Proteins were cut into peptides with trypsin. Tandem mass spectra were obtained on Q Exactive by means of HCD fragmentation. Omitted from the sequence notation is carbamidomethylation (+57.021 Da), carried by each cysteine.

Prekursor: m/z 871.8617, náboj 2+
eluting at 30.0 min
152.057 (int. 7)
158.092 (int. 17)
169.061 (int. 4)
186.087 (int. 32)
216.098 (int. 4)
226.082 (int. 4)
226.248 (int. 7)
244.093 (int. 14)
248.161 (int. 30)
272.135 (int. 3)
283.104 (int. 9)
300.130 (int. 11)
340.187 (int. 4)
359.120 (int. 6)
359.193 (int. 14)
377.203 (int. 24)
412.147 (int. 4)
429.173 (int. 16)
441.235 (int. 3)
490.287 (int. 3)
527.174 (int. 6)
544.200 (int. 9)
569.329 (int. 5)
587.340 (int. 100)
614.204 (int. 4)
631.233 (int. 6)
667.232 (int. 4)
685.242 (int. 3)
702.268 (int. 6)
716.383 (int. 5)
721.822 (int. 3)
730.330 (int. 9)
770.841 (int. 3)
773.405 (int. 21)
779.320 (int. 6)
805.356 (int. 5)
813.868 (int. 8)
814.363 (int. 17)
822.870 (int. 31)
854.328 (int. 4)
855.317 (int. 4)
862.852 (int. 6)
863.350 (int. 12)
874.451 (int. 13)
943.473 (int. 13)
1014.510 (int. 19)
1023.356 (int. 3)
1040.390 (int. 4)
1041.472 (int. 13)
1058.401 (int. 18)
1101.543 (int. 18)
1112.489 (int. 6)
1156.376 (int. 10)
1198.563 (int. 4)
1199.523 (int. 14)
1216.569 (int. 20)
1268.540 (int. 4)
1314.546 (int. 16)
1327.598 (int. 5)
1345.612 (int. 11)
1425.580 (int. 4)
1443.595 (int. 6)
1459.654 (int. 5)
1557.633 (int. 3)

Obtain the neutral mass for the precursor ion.
1741.709 Da, calculated as (m/z − 1.00728) × 2.

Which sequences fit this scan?
NANEDSAS(ph)TGEPIETK (good)

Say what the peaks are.
| m/z | ion |
|---|---|
| 158.092 | a(2) |
| 169.061 | b(2)-NH3 |
| 186.087 | b(2) |
| 216.098 | internal NE-CO |
| 226.082 | internal NE-H2O |
| 244.093 | internal NE |
| 248.161 | y(2) |
| 272.135 | a(3) |
| 283.104 | b(3)-NH3 |
| 300.130 | b(3) |
| 340.187 | internal EPI |
| 359.120 | internal NED |
| 359.193 | y(3)-H2O |
| 377.203 | y(3) |
| 412.147 | b(4)-NH3 |
| 429.173 | b(4) |
| 441.235 | internal PIET |
| 490.287 | y(4) |
| 527.174 | b(5)-NH3 |
| 544.200 | b(5) |
| 569.329 | y(5)-H2O |
| 587.340 | y(5) |
| 614.204 | b(6)-NH3 |
| 631.233 | b(6) |
| 685.242 | b(7)-NH3 |
| 702.268 | b(7) |
| 716.383 | y(6) |
| 730.330 | y(14)-H3PO4++ |
| 773.405 | y(7) |
| 779.320 | y(14)++ |
| 822.870 | p-H3PO4++ |
| 862.852 | p-H2O++ |
| 863.350 | p-NH3++ |
| 874.451 | y(8) |
| 943.473 | y(9)-H3PO4 |
| 1014.510 | y(10)-H3PO4 |
| 1058.401 | b(11)-H3PO4 |
| 1101.543 | y(11)-H3PO4 |
| 1112.489 | y(10) |
| 1156.376 | b(11) |
| 1199.523 | y(11) |
| 1216.569 | y(12)-H3PO4 |
| 1268.540 | b(13)-H3PO4 |
| 1314.546 | y(12) |
| 1345.612 | y(13)-H3PO4 |
| 1425.580 | y(13)-H2O |
| 1443.595 | y(13) |
| 1459.654 | y(14)-H3PO4 |
| 1557.633 | y(14) |

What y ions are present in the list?
y2, y3, y4, y5, y6, y7, y8, y10, y11, y12, y13 and y14.